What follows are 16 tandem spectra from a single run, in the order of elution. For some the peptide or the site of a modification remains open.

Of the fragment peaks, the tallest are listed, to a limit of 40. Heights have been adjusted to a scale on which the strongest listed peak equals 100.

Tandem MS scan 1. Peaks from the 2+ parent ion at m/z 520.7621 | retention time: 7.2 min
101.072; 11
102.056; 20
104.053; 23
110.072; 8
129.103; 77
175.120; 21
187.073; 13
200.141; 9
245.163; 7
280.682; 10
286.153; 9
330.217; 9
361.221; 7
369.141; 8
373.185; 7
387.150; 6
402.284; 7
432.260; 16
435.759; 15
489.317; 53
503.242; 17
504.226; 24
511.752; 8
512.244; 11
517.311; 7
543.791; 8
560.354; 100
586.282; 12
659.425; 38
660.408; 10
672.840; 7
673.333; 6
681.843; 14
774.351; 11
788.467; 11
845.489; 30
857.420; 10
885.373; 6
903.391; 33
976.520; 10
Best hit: [+42.0106]-TENHLTQR (0.90)
Ions assigned: 175.120 [y1]; 102.056 [E immonium]; 512.244 [precursor-NH3++]; 101.072 [Q immonium]; 286.153 [y2-NH3]; 511.752 [precursor-H2O++]; 369.141 [b3-H2O]; 110.072 [H immonium]; 517.311 [y4]; 387.150 [b3]
Likely interfering peptide: AKEEQMGEVASVRK (3+), giving 200.141 [b2]; 402.284 [y3]; 489.317 [y4]; 560.354 [y5]; 586.282 [b5]; 788.467 [y7]; 845.489 [y8]; 903.391 [b8]; 976.520 [y9]

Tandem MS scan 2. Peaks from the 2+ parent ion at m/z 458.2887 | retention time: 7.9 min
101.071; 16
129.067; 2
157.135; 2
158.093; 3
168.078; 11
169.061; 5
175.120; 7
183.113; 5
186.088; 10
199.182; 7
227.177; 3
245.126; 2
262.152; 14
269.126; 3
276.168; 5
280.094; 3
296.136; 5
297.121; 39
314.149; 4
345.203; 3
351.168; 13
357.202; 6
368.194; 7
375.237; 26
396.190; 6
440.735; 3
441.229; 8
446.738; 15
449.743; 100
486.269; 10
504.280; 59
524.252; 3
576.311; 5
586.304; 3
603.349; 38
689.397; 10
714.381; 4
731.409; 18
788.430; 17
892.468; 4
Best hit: IIIGKDTR (0.90)
Ions assigned: 689.397 [y6]; 175.120 [y1]; 199.182 [a2]; 576.311 [y5]; 276.168 [y2]; 158.093 [y1-NH3]; 345.203 [y6++]; 227.177 [b2]
Likely interfering peptide: QGQVELSR (2+), giving 186.088 [b2]; 262.152 [y2]; 314.149 [b3]; 375.237 [y3]; 504.280 [y4]; 603.349 [y5]; 731.409 [y6]; 788.430 [y7]

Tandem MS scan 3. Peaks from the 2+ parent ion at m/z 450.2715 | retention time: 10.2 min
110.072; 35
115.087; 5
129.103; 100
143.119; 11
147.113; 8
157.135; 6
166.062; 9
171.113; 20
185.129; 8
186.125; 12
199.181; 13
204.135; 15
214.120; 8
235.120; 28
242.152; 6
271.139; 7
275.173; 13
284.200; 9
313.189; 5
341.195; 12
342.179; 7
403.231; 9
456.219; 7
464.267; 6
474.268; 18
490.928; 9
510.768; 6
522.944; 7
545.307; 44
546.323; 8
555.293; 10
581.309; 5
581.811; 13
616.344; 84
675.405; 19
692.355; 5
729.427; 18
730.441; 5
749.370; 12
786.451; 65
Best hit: IGIAAAQAGK (0.99)
Ions assigned: 129.103 [y1-H2O]; 616.344 [y7]; 786.451 [y9]; 545.307 [y6]; 171.113 [b2]; 729.427 [y8]; 474.268 [y5]; 204.135 [y2]; 275.173 [y3]; 186.125 [y2-H2O]; 143.119 [a2]; 403.231 [y4]; 284.200 [b3]; 214.120 [int. AAA]; 185.129 [int. IA]; 147.113 [y1]; 342.179 [int. AAAQ]; 271.139 [int. AAQ]; 157.135 [int. IA-CO]; 242.152 [int. GIA]; 313.189 [int. GIAA]
Likely interfering peptide: TKPHVNVGTIGHVDHGK (4+), giving 341.195 [y3]; 456.219 [y4]; 464.267 [b4]; 555.293 [y5]; 692.355 [y6]; 749.370 [y7]

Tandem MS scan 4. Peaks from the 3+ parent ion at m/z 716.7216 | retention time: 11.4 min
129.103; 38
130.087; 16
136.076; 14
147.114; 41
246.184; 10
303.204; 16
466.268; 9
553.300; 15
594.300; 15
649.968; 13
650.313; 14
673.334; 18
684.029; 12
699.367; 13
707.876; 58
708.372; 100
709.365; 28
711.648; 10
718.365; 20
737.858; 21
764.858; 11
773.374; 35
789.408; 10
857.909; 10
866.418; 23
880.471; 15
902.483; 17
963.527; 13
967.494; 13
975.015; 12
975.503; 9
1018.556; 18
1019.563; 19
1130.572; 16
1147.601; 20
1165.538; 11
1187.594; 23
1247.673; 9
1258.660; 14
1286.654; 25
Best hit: VTKEETTIVEGSGQTAEIKK (0.90)
Ions assigned: 147.114 [y1]; 129.103 [y1-H2O]; 1187.594 [b11]; 1147.601 [y11]; 1019.563 [y10 iso1]; 1018.556 [y10]; 902.483 [b8]; 1130.572 [b10]; 130.087 [y1-NH3]; 594.300 [b11++]; 789.408 [b7]
Likely interfering peptide: QANRPLAESYGVK (2+), giving 246.184 [y2]; 303.204 [y3]; 466.268 [y4]; 553.300 [y5]; 880.471 [b8]; 967.494 [b9]; 1286.654 [b12]

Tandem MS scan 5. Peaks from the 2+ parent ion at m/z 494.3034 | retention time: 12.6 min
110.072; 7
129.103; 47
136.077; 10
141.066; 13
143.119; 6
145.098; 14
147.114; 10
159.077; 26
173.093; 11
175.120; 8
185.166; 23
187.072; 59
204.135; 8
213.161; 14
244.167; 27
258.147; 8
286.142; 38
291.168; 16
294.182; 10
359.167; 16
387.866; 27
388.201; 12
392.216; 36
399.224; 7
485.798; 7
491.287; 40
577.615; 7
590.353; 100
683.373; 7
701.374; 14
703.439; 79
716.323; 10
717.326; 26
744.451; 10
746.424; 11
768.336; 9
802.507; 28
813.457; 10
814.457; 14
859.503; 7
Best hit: KLFQAGVPK (0.90)
Ions assigned: 129.103 [y1-H2O]; 244.167 [y2]; 746.424 [y7]; 147.114 [y1]; 744.451 [b7]; 859.503 [y8]
Likely interfering peptide: GEVIVVTSGK (2+), giving 187.072 [b2]; 204.135 [y2]; 286.142 [b3]; 291.168 [y3]; 392.216 [y4]; 399.224 [b4]; 491.287 [y5]; 590.353 [y6]; 703.439 [y7]; 802.507 [y8]

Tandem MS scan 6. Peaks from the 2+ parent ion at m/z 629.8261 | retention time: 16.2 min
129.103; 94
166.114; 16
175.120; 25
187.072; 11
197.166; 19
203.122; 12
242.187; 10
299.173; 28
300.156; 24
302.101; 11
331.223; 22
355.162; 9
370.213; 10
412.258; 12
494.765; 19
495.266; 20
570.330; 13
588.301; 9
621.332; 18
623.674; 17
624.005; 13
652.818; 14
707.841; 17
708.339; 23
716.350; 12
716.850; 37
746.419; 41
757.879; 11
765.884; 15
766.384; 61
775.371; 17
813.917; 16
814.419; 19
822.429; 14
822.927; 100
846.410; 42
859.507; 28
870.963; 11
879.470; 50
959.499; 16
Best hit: DALIADSAQAAGR (0.90)
Ions assigned: 846.410 [y9]; 175.120 [y1]; 300.156 [b3]; 775.371 [y8]; 959.499 [y10]; 187.072 [b2]

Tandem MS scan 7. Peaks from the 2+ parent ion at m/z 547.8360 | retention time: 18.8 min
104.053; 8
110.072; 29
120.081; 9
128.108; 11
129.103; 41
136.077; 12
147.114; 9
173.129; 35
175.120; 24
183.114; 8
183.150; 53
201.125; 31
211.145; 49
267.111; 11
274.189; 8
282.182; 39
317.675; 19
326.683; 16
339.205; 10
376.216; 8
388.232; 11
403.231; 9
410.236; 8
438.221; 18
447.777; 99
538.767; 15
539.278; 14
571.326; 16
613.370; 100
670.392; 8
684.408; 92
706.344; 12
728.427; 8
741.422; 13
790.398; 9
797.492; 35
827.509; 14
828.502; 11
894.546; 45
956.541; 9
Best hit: VTPLAPLQAGK (0.99)
Ions assigned: 613.370 [y6]; 447.777 [y9++]; 684.408 [y7]; 183.150 [int. PL-CO]; 211.145 [int. PL]; 894.546 [y9]; 129.103 [y1-H2O]; 282.182 [int. PLA]; 797.492 [y8]; 173.129 [a2]; 201.125 [b2]; 339.205 [int. PLQ]; 147.114 [y1]; 403.231 [y4]; 183.114 [b2-H2O]

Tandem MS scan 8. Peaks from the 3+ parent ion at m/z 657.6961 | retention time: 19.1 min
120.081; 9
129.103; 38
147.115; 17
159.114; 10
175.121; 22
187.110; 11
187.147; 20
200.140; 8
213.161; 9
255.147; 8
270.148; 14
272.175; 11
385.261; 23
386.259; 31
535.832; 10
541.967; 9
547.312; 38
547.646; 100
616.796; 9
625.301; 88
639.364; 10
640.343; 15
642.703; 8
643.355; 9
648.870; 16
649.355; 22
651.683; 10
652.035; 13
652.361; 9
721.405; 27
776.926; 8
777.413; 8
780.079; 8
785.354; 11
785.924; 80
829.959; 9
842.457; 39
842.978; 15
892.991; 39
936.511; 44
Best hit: VSTIEQNEARQLEGLKR (0.90)
Ions assigned: 785.924 [y13++]; 936.511 [y16++]; 892.991 [y15++]; 721.405 [y12++]; 175.121 [y1]; 648.870 [y11-NH3++]; 640.343 [b6-H2O]; 270.148 [b3-H2O]; 187.110 [b2]; 535.832 [y9++]; 159.114 [a2]; 200.140 [y3-NH3++]; 776.926 [y13-H2O++]; 777.413 [y13-NH3++]

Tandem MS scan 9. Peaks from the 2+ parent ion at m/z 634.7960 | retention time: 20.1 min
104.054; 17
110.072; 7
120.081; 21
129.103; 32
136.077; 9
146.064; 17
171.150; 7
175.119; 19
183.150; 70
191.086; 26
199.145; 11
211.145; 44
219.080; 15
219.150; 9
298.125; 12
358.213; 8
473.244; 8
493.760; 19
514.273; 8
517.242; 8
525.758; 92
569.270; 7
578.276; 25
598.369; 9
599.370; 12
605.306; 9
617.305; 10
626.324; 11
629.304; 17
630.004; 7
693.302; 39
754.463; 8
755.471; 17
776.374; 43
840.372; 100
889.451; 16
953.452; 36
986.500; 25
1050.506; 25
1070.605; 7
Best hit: MSPLFDQM[+15.9949]QR (0.99)
Ions assigned: 840.372 [y6]; 525.758 [y8++]; 183.150 [int. PL-CO]; 211.145 [int. PL]; 776.374 [y6-CH4SO]; 693.302 [y5]; 953.452 [y7]; 191.086 [a2]; 578.276 [y4]; 1050.506 [y8]; 120.081 [F immonium]; 493.760 [y8-CH4SO++]; 175.119 [y1]; 629.304 [y5-CH4SO]; 104.054 [M immonium]; 889.451 [y7-CH4SO]; 219.080 [b2]; 298.125 [b3-H2O]; 517.242 [y8-NH3++]; 514.273 [y4-CH4SO]; 473.244 [int. PLFD]; 358.213 [int. PLF]; 569.270 [y9++]

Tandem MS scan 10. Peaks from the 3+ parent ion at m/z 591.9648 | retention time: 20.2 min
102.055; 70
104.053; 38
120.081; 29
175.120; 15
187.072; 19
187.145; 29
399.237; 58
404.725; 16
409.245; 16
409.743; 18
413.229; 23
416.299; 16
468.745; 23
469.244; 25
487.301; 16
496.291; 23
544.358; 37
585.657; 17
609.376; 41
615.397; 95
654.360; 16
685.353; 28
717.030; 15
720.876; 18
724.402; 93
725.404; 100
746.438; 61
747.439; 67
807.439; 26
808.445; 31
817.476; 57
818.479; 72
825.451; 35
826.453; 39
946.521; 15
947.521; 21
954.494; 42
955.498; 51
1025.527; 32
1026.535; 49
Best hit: GEFAANGFDNPLKHTR (0.90)
Ions assigned: 102.055 [E immonium]; 120.081 [F immonium]; 685.353 [y12++]; 413.229 [y3]; 187.072 [b2]; 720.876 [y13++]; 175.120 [y1]
Likely interfering peptide: RIEPLDTEAMAQIRK (3+), giving 399.237 [b3]; 416.299 [y3]; 496.291 [b4]; 544.358 [y4]; 609.376 [b5]; 615.397 [y5]; 724.402 [b6]; 746.438 [y6]; 817.476 [y7]; 825.451 [b7]; 946.521 [y8]; 954.494 [b8]; 1025.527 [b9]

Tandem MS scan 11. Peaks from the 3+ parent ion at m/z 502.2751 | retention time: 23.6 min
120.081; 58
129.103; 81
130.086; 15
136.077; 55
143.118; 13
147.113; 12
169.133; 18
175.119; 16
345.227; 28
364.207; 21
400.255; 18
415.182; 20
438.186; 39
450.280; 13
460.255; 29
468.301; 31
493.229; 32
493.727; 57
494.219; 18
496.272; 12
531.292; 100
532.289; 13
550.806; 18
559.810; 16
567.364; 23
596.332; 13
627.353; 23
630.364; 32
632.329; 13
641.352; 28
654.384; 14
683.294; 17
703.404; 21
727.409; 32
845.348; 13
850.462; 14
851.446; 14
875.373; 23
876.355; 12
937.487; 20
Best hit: KLPQELIDTYER (0.90)
Ions assigned: 136.077 [Y immonium]; 683.294 [y5]; 175.119 [y1]; 596.332 [b5]; 496.272 [precursor-H2O+++]
Likely interfering peptide: TGKIGDGKIFTYPVADAVR (4+), giving 345.227 [y3]; 400.255 [b4]; 460.255 [y4]; 531.292 [y5]; 727.409 [y7]

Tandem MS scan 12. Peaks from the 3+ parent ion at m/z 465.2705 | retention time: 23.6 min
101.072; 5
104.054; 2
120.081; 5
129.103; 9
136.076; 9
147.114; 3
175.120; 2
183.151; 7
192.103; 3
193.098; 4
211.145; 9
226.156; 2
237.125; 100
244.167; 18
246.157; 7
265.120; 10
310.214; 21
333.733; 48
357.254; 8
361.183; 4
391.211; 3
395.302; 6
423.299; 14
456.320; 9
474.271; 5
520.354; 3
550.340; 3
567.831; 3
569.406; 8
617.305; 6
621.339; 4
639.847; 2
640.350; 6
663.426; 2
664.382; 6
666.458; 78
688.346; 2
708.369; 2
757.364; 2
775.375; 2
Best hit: MKLDDKLYLVR (0.90)
Ions assigned: 136.076 [Y immonium]; 550.340 [y4]; 567.831 [y9++]; 175.120 [y1]; 104.054 [M immonium]; 663.426 [y5]
Likely interfering peptide: SRFPEASFIDAR (3+), giving 246.157 [y2]; 361.183 [y3]; 391.211 [b3]; 617.305 [b5]; 621.339 [y5]; 708.369 [y6]; 775.375 [b7]

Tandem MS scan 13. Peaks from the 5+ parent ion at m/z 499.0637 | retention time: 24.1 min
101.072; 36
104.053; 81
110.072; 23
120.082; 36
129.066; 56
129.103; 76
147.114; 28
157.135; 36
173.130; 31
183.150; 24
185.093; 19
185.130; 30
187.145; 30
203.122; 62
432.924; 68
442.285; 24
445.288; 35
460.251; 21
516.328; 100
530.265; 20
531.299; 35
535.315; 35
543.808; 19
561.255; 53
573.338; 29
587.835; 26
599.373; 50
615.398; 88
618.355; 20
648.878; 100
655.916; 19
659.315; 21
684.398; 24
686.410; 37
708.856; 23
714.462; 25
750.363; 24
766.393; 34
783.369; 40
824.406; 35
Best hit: M[+15.9949]VNIAMHGHNPVLSEMVVAAARK (0.45); or MVNIAM[+15.9949]HGHNPVLSEMVVAAARK (0.45)
Positional isomers that this scan does not fully resolve.
Ions assigned (first sequence): 516.328 [y5]; 615.398 [y6]; 104.053 [M immonium]; 129.103 [y1-H2O]; 561.255 [b10++]; 445.288 [y4]; 531.299 [y10++]; 147.114 [y1]; 587.835 [y11++]; 714.462 [y7]; 750.363 [b14-H2O++]; 110.072 [H immonium]; 659.315 [b12++]

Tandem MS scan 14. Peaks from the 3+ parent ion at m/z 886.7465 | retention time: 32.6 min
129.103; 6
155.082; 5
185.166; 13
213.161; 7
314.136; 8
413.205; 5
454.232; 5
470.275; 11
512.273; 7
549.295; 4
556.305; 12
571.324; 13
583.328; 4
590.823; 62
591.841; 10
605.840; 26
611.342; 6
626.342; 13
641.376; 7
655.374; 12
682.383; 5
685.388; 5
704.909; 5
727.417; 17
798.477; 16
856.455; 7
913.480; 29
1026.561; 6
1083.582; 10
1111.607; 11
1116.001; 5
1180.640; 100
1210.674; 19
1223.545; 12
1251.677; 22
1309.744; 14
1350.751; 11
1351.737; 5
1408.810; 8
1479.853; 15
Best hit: VLSEDDEEIEIHEIDEDVTETAK (0.60)
Ions assigned: 185.166 [a2]; 1223.545 [y21++]; 213.161 [b2]; 129.103 [y1-H2O]; 549.295 [y5]
Likely interfering peptide: AKGVSLELPTDVVVAPGLGEGVTPTPR (3+), giving 470.275 [y4]; 571.324 [y5]; 685.388 [b7]; 798.477 [b8]; 856.455 [y8]; 913.480 [y9]; 1026.561 [y10]; 1083.582 [y11]; 1111.607 [b11]; 1180.640 [y12]; 1210.674 [b12]; 1251.677 [y13]; 1309.744 [b13]; 1408.810 [b14]

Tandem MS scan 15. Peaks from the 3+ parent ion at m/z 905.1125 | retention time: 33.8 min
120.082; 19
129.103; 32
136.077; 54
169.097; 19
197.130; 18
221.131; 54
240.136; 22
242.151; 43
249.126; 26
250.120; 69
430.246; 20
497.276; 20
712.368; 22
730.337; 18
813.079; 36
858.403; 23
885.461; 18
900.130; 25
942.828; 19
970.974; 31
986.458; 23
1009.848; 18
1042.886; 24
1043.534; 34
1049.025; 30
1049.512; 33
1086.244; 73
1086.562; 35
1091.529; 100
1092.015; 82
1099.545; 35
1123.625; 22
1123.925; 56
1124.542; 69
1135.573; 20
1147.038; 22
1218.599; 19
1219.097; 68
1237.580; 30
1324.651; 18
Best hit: NYPAATGVYSWKEFLQQGQDSAPR (0.90)
Ions assigned: 250.120 [a2]; 136.077 [Y immonium]; 1099.545 [y10]; 858.403 [y8]; 986.458 [y9]; 240.136 [int. PAA]; 430.246 [y4]; 120.082 [F immonium]; 1218.599 [y22++]; 730.337 [y7]

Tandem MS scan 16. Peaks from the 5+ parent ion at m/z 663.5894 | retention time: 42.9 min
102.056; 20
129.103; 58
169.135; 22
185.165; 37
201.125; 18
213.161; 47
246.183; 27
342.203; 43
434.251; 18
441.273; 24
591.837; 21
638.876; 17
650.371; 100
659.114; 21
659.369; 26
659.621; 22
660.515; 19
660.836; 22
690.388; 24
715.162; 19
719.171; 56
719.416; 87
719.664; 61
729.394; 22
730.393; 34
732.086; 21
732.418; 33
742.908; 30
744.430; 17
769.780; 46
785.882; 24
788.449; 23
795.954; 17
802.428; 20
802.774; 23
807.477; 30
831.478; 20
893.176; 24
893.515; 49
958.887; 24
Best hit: IVEVPVGEALIGRVVNALGQPIDGKGEIKTNK (0.90)
Ions assigned: 650.371 [y12++]; 129.103 [y1-H2O]; 893.515 [y26+++ iso1]; 213.161 [b2]; 769.780 [y22+++]; 342.203 [b3]; 185.165 [a2]; 732.418 [y21+++ iso1]; 742.908 [y14++]; 807.477 [y23+++]; 893.176 [y26+++]; 441.273 [b4]; 732.086 [y21+++]; 102.056 [E immonium]

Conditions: The biological material was derived from Acididesulfobacillus acetoxydans. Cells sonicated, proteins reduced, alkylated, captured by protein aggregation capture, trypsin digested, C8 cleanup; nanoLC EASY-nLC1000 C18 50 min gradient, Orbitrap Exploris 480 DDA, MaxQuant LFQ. Conditions of this sample: strain: DSM 29876; material: cells; medium: anoxic basal medium with glycerol and yeast extract; time: mid-exponential phase; treatment: sulfate as electron acceptor (20 mM sulfate). Proteolysis was carried out with trypsin. Instrument: Orbitrap Exploris 480 (fragmentation by HCD).